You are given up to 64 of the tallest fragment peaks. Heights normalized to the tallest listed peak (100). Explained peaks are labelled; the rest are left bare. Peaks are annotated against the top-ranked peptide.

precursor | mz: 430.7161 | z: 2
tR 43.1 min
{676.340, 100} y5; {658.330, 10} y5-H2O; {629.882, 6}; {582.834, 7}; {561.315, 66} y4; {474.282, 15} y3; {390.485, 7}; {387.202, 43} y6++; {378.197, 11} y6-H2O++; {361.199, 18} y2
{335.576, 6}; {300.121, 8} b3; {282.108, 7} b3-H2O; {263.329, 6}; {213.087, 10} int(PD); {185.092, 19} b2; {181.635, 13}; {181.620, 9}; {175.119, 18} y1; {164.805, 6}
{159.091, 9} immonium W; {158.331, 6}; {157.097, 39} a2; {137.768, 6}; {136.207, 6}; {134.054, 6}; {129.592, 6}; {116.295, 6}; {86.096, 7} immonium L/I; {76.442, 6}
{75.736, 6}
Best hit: SPDSLWR
Probability correct: 99%
Alternatives: none
Mods: none; Formula: C38H57N11O12; Calculated mass: 859.4188 Da; Mass error: -1.4 ppm; Bonds covered: 6 of 6; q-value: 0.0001

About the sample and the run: This one is from Arabidopsis thaliana. Sample conditions: genotype: DCS1 overexpression (YFP tag); treatment: immunoprecipitation bait DCS1 (YFP tag). Enzymatic digestion was performed using trypsin. Instrument and fragmentation method: Orbitrap Fusion, HCD.